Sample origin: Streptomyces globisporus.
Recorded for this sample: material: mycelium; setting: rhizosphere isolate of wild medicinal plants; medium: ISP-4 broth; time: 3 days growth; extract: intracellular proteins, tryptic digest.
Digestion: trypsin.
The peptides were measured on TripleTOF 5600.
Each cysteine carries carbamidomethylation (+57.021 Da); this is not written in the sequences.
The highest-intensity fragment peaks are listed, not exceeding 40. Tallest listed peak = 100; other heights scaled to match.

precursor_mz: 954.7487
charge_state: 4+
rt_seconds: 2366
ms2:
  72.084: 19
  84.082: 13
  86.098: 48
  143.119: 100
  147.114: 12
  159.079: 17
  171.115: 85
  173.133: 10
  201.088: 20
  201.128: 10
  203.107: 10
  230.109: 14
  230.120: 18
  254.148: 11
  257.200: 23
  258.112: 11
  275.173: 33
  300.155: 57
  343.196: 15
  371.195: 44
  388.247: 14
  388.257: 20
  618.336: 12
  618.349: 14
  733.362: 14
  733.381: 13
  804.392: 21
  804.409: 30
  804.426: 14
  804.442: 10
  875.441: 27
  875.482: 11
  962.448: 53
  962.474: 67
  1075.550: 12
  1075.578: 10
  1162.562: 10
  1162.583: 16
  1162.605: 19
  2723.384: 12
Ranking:
- AVEAVSAALLEQAKDVETKEQIASTASISAADTEIGAK, 90%
Monoisotopic mass: 3814.9688 Da; Mass error: -0.8 ppm; Share of listed intensity explained: 71%; Bond coverage: 13 of 37; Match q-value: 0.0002; From protein: Chaperonin GroEL (groL, A0A423V5M7); Residues: 122-159; Species: Streptomyces globisporus; Order not shown by the fragments: A1-V2, V5-A26, T33-E34, G36-A37
Identified fragments: 147.114 -> y1+, 275.173 -> y3+, 388.257 -> y4+, 618.349 -> y6+, 733.381 -> y7+, 804.409 -> y8+, 875.441 -> y9+, 962.474 -> y10+, 1075.550 -> y11+, 1162.605 -> y12+, 171.115 -> b2+, 300.155 -> b3+, 371.195 -> b4+, 201.128 -> y2-NH3+, 2723.384 -> b27-H2O+, 143.119 -> a2+, 159.079 -> internal SA, 201.088 -> internal EA, 258.112 -> internal EQ, 72.084 -> imm. V, 84.082 -> imm. K-NH3, 86.098 -> imm. L/I